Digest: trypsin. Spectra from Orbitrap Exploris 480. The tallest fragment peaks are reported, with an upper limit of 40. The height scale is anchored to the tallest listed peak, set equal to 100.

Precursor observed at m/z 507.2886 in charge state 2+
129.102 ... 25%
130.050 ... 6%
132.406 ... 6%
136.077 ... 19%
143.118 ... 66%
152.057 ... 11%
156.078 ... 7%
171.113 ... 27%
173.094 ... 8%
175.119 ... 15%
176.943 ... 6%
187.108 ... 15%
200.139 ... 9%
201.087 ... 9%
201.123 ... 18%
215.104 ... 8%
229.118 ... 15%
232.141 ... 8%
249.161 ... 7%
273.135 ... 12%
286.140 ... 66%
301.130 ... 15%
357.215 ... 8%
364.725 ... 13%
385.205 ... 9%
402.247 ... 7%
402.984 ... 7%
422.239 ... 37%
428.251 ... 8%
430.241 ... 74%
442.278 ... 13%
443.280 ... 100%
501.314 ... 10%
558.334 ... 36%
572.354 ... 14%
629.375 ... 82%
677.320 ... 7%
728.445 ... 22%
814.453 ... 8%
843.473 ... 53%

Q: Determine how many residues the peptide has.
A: The peptide is 10 residues long.

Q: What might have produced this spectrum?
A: GIDVAKPTGR
ID confidence: 0.99

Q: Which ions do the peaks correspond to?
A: 143.118 -> a_2, 171.113 -> b_2, 175.119 -> y_1, 187.108 -> internal DV-CO, 200.139 -> internal AK, 201.123 -> internal ID-CO, 215.104 -> internal DV, 229.118 -> internal ID, 232.141 -> y_2, 286.140 -> b_3, 357.215 -> a_4, 364.725 -> y_7²⁺, 385.205 -> b_4, 422.239 -> y_8²⁺, 430.241 -> y_4, 558.334 -> y_5, 629.375 -> y_6, 728.445 -> y_7, 843.473 -> y_8

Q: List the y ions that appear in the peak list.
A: y1, y2, y4, y5, y6, y7 and y8.